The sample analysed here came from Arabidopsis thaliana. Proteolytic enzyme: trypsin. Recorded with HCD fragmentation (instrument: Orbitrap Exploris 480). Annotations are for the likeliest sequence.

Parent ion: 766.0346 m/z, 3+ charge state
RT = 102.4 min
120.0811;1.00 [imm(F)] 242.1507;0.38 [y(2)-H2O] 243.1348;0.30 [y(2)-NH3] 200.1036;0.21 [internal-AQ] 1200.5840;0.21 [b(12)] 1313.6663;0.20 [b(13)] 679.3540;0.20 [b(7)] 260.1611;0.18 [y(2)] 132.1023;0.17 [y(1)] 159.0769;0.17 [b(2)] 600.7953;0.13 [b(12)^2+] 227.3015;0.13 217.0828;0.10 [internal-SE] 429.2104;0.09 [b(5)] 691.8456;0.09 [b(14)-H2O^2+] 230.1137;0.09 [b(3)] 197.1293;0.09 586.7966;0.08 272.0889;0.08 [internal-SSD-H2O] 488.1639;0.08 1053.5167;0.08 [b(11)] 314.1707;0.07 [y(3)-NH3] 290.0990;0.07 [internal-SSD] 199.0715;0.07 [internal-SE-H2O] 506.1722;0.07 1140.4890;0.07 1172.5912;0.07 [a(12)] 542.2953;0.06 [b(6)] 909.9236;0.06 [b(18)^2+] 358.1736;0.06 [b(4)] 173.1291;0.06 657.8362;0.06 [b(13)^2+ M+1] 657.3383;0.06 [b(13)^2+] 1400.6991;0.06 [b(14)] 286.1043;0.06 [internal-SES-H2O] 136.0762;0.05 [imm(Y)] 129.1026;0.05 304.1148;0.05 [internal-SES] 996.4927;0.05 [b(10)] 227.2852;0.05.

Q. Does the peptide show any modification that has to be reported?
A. Negative.

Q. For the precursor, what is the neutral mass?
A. By the relation M = (m/z − 1.00728) × 3, M is 2295.082 Da.

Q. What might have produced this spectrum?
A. TGAQAIHPGYGFLSESSDFAQL 99%

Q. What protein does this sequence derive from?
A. Methylcrotonoyl-CoA carboxylase subunit alpha, mitochondrial (MCCA, Q42523), residues 109 to 130 (not unique: other genes encoding it, 2).

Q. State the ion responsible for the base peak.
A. mz=120.0811; ion=imm(F); description=the immonium ion of phenylalanine

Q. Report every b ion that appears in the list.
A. b2, b3, b4, b5, b6, b7, b10, b11, b12, b13, b14 and b18.

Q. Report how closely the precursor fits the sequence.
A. Theoretical m/z = 766.0342, thus error = +0.5 ppm.